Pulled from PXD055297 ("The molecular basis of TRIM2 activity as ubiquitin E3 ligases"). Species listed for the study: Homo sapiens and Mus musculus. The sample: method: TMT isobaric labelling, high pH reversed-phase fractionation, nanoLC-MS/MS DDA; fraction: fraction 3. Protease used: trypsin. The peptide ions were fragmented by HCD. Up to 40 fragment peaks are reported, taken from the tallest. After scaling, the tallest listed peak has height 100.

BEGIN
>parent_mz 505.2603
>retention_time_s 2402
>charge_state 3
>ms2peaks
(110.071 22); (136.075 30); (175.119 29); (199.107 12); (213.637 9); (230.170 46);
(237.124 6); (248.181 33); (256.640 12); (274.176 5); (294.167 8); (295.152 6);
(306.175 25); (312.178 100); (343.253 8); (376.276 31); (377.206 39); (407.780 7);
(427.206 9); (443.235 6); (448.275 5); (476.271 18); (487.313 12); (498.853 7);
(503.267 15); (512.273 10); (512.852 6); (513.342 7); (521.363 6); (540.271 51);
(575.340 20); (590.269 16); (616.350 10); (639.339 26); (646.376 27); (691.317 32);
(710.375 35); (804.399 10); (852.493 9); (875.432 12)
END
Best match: [TMT6plex]-M[Oxidation]YVALTYDHR
Confidence in the match: secure, 99%
Modifications: a TMT 6/10/11-plex tag on the N-terminus and oxidation on M1
Elemental formula: C65[13C]4H105N16[15N]O19S
Precursor error: -0.5 ppm
Peptide ends: one end was not made by the enzyme
Stretches of unproven order: none
What each peak is: imm. H (110.071), imm. Y (136.075), y1 (175.119), tag ion (230.170), y2-H2O (294.167), y2-NH3 (295.152), y2 (312.178), b1 (377.206), y3 (427.206), b2-CH4SO (476.271), a2 (512.273), b2 (540.271), b3-CH4SO (575.340), y4 (590.269), b3 (639.339), b4-CH4SO (646.376), y5 (691.317), b4 (710.375), y6 (804.399), y7 (875.432)